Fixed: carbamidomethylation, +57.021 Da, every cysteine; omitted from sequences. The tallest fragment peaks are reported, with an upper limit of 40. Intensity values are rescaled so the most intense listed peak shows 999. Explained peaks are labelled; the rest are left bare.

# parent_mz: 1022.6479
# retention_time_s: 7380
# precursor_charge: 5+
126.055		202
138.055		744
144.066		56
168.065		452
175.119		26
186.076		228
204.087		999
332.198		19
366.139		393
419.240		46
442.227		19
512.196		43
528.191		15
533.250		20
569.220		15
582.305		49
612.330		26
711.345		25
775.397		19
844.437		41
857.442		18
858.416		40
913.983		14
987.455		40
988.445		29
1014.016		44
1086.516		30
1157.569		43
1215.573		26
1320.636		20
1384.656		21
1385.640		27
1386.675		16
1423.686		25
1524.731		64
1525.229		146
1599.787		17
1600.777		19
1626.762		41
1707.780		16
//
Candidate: unidentified
Neutral mass: 5108.203 Da

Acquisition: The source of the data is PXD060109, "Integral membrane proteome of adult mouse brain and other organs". Source organism: Mus musculus. Conditions of this sample: genotype: wild type; material: forebrain; extract: integral membrane fraction (carbonate-extracted); time: adult. Protease used: trypsin.